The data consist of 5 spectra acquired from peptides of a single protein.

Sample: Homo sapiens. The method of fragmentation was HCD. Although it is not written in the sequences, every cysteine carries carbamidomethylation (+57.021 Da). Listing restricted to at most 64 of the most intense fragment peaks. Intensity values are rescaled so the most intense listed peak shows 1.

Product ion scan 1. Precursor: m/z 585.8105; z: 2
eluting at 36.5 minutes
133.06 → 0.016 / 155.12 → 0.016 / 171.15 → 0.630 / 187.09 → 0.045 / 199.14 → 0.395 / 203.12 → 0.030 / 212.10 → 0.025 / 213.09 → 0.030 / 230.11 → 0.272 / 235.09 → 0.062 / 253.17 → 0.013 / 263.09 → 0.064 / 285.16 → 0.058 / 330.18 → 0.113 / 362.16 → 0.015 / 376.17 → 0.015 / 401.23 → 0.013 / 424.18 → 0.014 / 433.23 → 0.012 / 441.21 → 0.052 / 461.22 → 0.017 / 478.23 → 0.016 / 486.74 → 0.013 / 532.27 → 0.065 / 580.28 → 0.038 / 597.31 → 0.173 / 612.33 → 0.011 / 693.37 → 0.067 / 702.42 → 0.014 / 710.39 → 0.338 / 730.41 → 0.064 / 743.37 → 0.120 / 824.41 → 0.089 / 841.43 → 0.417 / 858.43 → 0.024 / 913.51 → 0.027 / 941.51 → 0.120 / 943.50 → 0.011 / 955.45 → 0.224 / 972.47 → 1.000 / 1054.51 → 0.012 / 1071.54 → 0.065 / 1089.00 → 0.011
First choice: VVMMIRPNPN
Posterior probability: 0.99
Labelled peaks: 133.06 -> y1, 230.11 -> y2, 441.21 -> y4, 597.31 -> y5, 710.39 -> y6, 841.43 -> y7, 972.47 -> y8, 486.74 -> y8^2, 1071.54 -> y9, 199.14 -> b2, 330.18 -> b3, 461.22 -> b4, 730.41 -> b6, 941.51 -> b8, 212.10 -> y2-H2O, 213.09 -> y2-NH3, 424.18 -> y4-NH3, 580.28 -> y5-NH3, 693.37 -> y6-NH3, 824.41 -> y7-NH3, 955.45 -> y8-NH3, 478.23 -> y8-NH3^2, 171.15 -> a2, 433.23 -> a4, 702.42 -> a6, 913.51 -> a8, 235.09 -> int. MM-CO, 263.09 -> int. MM, 362.16 -> int. VMM, 376.17 -> int. MMI, 401.23 -> int. MIR, 532.27 -> int. MMIR

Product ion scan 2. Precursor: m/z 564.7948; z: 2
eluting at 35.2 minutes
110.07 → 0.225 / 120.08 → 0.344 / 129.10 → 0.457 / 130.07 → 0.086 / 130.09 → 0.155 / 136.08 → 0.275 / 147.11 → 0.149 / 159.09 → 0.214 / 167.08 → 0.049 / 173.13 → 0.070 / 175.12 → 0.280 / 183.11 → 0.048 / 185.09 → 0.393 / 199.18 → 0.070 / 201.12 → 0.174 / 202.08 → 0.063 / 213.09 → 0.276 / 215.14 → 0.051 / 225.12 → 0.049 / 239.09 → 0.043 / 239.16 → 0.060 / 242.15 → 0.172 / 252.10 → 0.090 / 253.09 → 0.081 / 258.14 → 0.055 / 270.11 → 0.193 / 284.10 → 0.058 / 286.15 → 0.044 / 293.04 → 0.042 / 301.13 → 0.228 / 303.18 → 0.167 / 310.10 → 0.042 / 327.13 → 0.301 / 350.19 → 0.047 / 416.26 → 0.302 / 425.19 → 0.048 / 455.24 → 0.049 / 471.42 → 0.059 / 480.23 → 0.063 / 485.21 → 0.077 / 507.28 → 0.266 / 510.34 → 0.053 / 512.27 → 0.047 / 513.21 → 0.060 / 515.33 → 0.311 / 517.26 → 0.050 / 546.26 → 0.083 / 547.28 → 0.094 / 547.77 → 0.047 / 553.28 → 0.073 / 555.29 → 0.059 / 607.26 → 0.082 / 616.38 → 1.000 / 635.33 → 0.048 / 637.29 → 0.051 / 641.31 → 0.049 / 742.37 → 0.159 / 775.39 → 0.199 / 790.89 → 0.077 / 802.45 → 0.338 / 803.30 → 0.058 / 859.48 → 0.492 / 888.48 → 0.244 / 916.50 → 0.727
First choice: DPGGWTVIQR
Posterior probability: 0.99
Labelled peaks: 175.12 -> y1, 303.18 -> y2, 416.26 -> y3, 515.33 -> y4, 616.38 -> y5, 802.45 -> y6, 859.48 -> y7, 916.50 -> y8, 507.28 -> y9^2, 213.09 -> b2, 270.11 -> b3, 327.13 -> b4, 513.21 -> b5, 286.15 -> y2-NH3, 252.10 -> b3-H2O, 185.09 -> a2, 485.21 -> a5, 173.13 -> int. TV-CO, 183.11 -> int. TV-H2O, 201.12 -> int. TV, 242.15 -> int. IQ, 301.13 -> int. GGW, 159.09 -> W immonium

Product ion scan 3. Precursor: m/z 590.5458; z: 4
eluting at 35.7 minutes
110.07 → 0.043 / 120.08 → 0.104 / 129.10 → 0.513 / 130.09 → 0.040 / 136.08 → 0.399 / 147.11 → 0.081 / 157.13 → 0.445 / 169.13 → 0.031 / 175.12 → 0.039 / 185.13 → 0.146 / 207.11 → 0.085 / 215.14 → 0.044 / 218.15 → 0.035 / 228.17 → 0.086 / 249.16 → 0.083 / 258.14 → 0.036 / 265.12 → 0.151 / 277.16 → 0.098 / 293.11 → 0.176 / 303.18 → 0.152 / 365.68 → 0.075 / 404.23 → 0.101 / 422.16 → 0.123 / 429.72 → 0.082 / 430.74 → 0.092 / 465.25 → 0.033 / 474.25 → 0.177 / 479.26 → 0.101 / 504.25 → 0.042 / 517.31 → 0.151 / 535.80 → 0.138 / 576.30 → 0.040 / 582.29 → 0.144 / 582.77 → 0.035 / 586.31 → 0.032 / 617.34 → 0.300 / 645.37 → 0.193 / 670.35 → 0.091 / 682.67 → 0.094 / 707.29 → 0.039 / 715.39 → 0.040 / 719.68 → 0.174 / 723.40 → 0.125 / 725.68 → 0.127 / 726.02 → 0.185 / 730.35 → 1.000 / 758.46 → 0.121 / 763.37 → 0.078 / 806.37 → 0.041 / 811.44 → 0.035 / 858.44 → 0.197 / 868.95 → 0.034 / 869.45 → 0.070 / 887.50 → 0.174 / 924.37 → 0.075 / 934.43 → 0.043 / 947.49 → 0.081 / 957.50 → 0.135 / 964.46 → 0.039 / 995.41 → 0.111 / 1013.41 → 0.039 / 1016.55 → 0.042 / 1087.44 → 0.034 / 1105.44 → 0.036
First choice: ALEDGHDTSSIYLVKPENTNR
Posterior probability: 0.99
Labelled peaks: 175.12 -> y1, 504.25 -> y4, 730.35 -> y6, 365.68 -> y6^2, 858.44 -> y7, 429.72 -> y7^2, 957.50 -> y8, 479.26 -> y8^2, 535.80 -> y9^2, 617.34 -> y10^2, 811.44 -> y14^2, 868.95 -> y15^2, 682.67 -> y18^3, 725.68 -> y19^3, 763.37 -> y20^3, 185.13 -> b2, 1013.41 -> b10, 576.30 -> b16^3, 995.41 -> b10-H2O, 157.13 -> a2, 228.17 -> int. VK, 249.16 -> int. IY-CO, 277.16 -> int. IY, 110.07 -> H immonium, 136.08 -> Y immonium, 726.02 -> y19^3+i, 869.45 -> y15^2+i

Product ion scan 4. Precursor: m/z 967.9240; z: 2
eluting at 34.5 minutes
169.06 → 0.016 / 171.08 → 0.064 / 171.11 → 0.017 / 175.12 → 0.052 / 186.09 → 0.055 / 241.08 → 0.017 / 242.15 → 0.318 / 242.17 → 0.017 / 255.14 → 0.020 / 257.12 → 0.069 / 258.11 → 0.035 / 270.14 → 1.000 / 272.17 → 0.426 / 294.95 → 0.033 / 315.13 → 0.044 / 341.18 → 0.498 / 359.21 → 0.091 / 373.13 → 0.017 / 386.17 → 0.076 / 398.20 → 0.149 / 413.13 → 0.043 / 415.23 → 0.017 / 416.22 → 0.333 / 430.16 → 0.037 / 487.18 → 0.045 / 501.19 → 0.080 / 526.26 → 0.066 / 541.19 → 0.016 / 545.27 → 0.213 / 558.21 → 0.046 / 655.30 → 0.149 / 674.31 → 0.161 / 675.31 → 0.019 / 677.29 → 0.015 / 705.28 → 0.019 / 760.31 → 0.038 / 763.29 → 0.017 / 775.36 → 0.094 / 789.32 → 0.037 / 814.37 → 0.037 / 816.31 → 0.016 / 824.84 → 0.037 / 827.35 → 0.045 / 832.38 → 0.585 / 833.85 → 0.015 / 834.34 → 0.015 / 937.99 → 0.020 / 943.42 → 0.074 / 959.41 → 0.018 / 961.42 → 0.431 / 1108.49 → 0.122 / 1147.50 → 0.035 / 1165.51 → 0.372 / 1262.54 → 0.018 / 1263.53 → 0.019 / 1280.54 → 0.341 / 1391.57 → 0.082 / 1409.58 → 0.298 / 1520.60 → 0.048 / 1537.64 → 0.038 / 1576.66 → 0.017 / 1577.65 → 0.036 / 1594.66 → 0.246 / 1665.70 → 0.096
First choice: [+42.0106]-GAVAGQEDGFEGTEEGSPR
Posterior probability: 0.99
Labelled peaks: 175.12 -> y1, 272.17 -> y2, 359.21 -> y3, 416.22 -> y4, 545.27 -> y5, 674.31 -> y6, 775.36 -> y7, 832.38 -> y8, 961.42 -> y9, 1108.49 -> y10, 1165.51 -> y11, 1280.54 -> y12, 1409.58 -> y13, 1537.64 -> y14, 1594.66 -> y15, 1665.70 -> y16, 171.08 -> b2, 270.14 -> b3, 341.18 -> b4, 398.20 -> b5, 526.26 -> b6, 655.30 -> b7, 827.35 -> b9, 255.14 -> y2-NH3, 814.37 -> y8-H2O, 943.42 -> y9-H2O, 1147.50 -> y11-H2O, 1391.57 -> y13-H2O, 1520.60 -> y14-NH3, 760.31 -> y14-H2O^2, 789.32 -> y15-NH3^2, 824.84 -> y16-NH3^2, 242.15 -> a3, 959.41 -> prec-NH3^2, 171.11 -> int. AV, 186.09 -> int. GQ, 257.12 -> int. AGQ, 258.11 -> int. QE, 315.13 -> int. GQE, 373.13 -> int. QED, 386.17 -> int. AGQE, 430.16 -> int. GQED

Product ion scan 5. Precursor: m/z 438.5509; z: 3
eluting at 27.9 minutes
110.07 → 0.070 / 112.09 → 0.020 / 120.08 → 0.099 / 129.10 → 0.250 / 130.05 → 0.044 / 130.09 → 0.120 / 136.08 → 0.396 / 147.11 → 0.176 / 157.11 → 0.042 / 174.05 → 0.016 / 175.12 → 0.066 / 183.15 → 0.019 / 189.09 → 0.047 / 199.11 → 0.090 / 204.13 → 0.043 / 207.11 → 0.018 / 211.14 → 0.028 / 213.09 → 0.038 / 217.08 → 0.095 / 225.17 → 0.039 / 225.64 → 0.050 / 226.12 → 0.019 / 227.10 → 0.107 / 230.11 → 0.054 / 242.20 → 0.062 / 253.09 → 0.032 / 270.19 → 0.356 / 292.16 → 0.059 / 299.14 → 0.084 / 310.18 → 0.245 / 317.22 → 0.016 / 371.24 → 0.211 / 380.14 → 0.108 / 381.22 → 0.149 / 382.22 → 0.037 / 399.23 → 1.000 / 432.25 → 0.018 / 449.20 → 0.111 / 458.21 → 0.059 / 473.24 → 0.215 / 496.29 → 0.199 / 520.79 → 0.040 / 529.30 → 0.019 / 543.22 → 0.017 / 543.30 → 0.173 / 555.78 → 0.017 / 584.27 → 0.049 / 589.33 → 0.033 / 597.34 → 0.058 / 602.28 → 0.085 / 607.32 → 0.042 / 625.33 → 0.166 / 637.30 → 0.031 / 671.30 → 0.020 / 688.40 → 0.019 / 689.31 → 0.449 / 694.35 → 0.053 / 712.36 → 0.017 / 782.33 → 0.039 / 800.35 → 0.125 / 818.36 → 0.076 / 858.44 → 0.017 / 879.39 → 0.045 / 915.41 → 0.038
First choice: RLEPESEYYK
Posterior probability: 0.99
Labelled peaks: 147.11 -> y1, 310.18 -> y2, 473.24 -> y3, 602.28 -> y4, 689.31 -> y5, 818.36 -> y6, 915.41 -> y7, 458.21 -> y7^2, 270.19 -> b2, 399.23 -> b3, 496.29 -> b4, 625.33 -> b5, 712.36 -> b6, 584.27 -> b9^2, 129.10 -> y1-H2O, 130.09 -> y1-NH3, 292.16 -> y2-H2O, 671.30 -> y5-H2O, 800.35 -> y6-H2O, 449.20 -> y7-H2O^2, 381.22 -> b3-H2O, 607.32 -> b5-H2O, 694.35 -> b6-H2O, 242.20 -> a2, 371.24 -> a3, 189.09 -> int. ES-CO, 199.11 -> int. EP-CO, 217.08 -> int. ES, 227.10 -> int. EP, 380.14 -> int. SEY, 112.09 -> R-NH3 immonium, 136.08 -> Y immonium

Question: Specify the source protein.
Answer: Angiopoietin-related protein 2 (ANGPTL2, Q9UKU9).

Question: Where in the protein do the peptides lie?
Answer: GAVAGQEDGFEGTEEGSPR (18-36), ALEDGHDTSSIYLVKPENTNR (281-301), DPGGWTVIQR (312-321), RLEPESEYYK (385-394), VVMMIRPNPN (481-490).

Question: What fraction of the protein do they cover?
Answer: 14% (70 of 493 residues).